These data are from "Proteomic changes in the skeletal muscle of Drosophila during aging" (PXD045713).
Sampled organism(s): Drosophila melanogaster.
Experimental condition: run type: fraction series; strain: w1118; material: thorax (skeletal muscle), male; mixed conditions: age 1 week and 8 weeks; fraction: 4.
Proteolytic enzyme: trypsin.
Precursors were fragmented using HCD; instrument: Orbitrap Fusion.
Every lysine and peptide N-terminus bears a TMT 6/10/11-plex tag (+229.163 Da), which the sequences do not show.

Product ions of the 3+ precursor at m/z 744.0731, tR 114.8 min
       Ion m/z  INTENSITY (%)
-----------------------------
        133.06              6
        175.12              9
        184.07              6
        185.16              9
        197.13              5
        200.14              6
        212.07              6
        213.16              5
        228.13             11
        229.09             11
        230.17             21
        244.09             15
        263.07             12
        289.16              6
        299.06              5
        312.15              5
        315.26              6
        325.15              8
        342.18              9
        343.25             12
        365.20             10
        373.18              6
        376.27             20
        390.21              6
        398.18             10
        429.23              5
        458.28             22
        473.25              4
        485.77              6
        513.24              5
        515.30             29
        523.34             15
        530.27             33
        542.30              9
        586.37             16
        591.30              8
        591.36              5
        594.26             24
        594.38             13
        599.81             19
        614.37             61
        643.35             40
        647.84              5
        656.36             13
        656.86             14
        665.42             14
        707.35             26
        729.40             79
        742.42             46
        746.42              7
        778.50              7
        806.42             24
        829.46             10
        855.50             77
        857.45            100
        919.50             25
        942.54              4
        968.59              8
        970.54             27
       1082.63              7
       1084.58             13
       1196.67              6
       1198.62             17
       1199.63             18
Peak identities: 857.45 is b6, 729.40 is b5, 855.50 is y8-CH4SO, 614.37 is b4, 742.42 is y7-CH4SO, 643.35 is y6-CH4SO, 530.27 is y5-CH4SO, 515.30 is b3, 970.54 is b7, 707.35 is y6, 919.50 is y8, 594.26 is y5, 806.42 is y7, 458.28 is b2, 230.17 is cleaved tag, 1199.63 is b9 iso1, 1198.62 is b9, 586.37 is a4, 244.09 is internal DQ, 1084.58 is b8, 343.25 is b1, 228.13 is internal LN, 229.09 is internal NN, 829.46 is a6, 342.18 is internal LNN, 175.12 is y1, 185.16 is internal LV-CO, 968.59 is y9-CH4SO, 1082.63 is y10-CH4SO, 390.21 is y3, 315.26 is a1, 1196.67 is y11-CH4SO, 200.14 is internal LN-CO, 289.16 is y2, 373.18 is y3-NH3, 213.16 is internal LV, 942.54 is a7, 473.25 is y4-CH4SO
Candidates:
#1 IDGVDQLNNILVIGM[Oxidation]TNR, 99%
Formula: C92[13C]4H165N26[15N]O31S | Mass error: -0.7 ppm | Share of listed intensity explained: 78% | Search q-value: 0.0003 | Protein match: Vesicle-fusing ATPase 1 (comt, P46461) | Order taken from the database: G14-M15